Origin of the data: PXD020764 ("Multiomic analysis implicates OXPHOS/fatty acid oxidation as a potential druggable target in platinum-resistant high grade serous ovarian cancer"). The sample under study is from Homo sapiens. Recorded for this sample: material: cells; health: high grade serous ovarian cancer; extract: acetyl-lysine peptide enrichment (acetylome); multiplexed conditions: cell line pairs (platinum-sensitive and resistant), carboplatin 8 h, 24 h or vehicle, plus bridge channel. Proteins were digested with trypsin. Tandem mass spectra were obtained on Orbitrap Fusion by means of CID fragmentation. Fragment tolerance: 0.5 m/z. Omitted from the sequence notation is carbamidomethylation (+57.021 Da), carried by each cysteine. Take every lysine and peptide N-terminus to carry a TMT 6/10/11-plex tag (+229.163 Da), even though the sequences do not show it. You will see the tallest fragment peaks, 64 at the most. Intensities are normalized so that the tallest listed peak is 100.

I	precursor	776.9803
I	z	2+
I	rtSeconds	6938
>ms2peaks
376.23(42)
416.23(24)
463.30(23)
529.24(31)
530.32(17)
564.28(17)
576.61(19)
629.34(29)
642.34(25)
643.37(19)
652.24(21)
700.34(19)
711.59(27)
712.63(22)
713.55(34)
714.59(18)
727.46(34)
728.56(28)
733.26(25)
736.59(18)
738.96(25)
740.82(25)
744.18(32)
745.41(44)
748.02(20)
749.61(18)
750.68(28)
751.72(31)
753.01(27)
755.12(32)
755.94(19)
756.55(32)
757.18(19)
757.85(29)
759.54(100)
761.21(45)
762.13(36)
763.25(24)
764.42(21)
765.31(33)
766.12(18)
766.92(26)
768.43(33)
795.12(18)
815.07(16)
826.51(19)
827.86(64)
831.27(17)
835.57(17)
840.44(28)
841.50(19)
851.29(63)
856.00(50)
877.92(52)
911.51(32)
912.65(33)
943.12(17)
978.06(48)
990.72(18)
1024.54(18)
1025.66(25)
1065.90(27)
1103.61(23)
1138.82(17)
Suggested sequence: WIIALYTSK
Probability correct: 0.90
Alternatives: none in contention
Chemical formula: C70[13C]8H123N13[15N]2O17
Calculated mass: 1551.9430 Da
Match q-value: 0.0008
Source protein: Dehydrogenase/reductase SDR family member 1 (DHRS1, Q96LJ7)
Organism: Homo sapiens
Neutral mass: 1551.946 Da
Order not fixed by the main ion series: none
Labelled peaks: {"376.23": "y1", "463.30": "y2", "564.28": "y3", "727.46": "y4", "840.44": "y5", "911.51": "y6", "1024.54": "y7", "416.23": "b1", "529.24": "b2", "642.34": "b3", "713.55": "b4", "826.51": "b5", "714.59": "b4 isotope", "841.50": "y5 isotope"}